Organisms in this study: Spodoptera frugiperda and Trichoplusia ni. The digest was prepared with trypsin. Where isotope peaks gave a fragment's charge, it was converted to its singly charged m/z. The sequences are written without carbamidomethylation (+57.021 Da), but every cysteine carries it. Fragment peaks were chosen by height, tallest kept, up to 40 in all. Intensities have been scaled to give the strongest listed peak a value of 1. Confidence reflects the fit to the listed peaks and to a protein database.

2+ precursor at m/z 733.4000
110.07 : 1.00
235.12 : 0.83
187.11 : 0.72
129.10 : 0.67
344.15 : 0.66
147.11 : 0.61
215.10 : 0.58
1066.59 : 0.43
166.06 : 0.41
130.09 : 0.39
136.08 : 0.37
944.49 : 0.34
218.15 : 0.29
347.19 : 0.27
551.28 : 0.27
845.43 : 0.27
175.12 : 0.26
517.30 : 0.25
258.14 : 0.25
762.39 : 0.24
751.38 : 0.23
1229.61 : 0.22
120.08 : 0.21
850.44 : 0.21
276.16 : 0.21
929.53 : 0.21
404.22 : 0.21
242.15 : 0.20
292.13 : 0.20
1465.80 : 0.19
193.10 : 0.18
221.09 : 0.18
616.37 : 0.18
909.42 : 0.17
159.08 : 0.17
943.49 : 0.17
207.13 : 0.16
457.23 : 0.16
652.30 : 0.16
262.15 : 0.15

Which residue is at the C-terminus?
K (lysine).

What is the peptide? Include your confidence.
SALQHDVVVGLAEK
Reliability: good

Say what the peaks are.
ion	m/z
imm(H)	110.07
y1-H2O+	129.10
y1-NH3+	130.09
y1+	147.11
b2+	159.08
internal-GLA	242.15
y2-H2O+	258.14
y2+	276.16
y3+	347.19
y5+	517.30
y6+	616.37
b6+	652.30
b7+	751.38
b8+	850.44
y9+	929.53
y10+	1066.59
precursor+	1465.80

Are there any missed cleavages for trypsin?
No site was missed.

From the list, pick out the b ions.
b2, b6, b7 and b8.

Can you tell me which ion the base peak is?
Ion: imm(H). m/z: 110.07. Corresponds to the immonium ion of histidine.

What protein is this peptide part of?
DNA repair and recombination protein RAD54-like (LOC118281777, A0A9R0EUD2, Spodoptera frugiperda), residues 927 to 940 (not unique: other genes encoding it, 1).